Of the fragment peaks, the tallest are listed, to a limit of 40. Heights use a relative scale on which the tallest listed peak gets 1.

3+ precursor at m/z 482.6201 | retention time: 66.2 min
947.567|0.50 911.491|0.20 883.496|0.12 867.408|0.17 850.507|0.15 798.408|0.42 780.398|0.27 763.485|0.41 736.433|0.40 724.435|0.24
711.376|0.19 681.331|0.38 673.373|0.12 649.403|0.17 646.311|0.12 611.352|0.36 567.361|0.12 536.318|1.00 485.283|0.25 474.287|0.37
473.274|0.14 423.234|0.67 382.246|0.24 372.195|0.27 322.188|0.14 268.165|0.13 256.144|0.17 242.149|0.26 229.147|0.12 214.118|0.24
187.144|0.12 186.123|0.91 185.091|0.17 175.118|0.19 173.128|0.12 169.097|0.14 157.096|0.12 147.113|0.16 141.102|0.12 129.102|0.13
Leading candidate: NVATLPSPVGHILK
Match probability: 99%
PTMs: none
Formula: C66H112N18O18
Theoretical neutral mass: 1444.8402 Da
Precursor error: -1.2 ppm
Explained intensity: 34%
Bonds covered: 7 of 13
Measured neutral mass: 1444.838 Da
Stretches of unproven order: N1-V2, A3-L5, P8-V9, G10-H11
Peaks accounted for:
947.567|0.50 [y(9)+] 911.491|0.20 [n/a] 883.496|0.12 [n/a] 867.408|0.17 [n/a] 850.507|0.15 [y(8)+] 798.408|0.42 [n/a] 780.398|0.27 [n/a] 763.485|0.41 [y(7)+] 736.433|0.40 [n/a] 724.435|0.24 [n/a]
711.376|0.19 [n/a] 681.331|0.38 [n/a] 673.373|0.12 [n/a] 649.403|0.17 [y(6)-NH3+] 646.311|0.12 [n/a] 611.352|0.36 [n/a] 567.361|0.12 [y(5)+] 536.318|1.00 [n/a] 485.283|0.25 [n/a] 474.287|0.37 [y(9)++]
473.274|0.14 [n/a] 423.234|0.67 [n/a] 382.246|0.24 [y(7)++] 372.195|0.27 [n/a] 322.188|0.14 [n/a] 268.165|0.13 [n/a] 256.144|0.17 [n/a] 242.149|0.26 [n/a] 229.147|0.12 [n/a] 214.118|0.24 [b(2)+]
187.144|0.12 [y(3)++] 186.123|0.91 [a(2)+] 185.091|0.17 [n/a] 175.118|0.19 [n/a] 173.128|0.12 [n/a] 169.097|0.14 [n/a] 157.096|0.12 [n/a] 147.113|0.16 [y(1)+] 141.102|0.12 [n/a] 129.102|0.13 [y(1)-H2O+]
Probably co-isolated: TNRIPESIITFR, 3+, precursor 482.94. Ions: 175.118 [y(1)+] | 322.188 [y(2)+] | 423.234 [y(3)+] | 485.283 [b(4)+] | 536.318 [y(4)+] | 711.376 [b(6)+] | 736.433 [y(6)+] | 798.408 [b(7)+] | 911.491 [b(8)+]

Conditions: enzyme=trypsin. MS/MS on Orbitrap Exploris 480, fragmentation by HCD.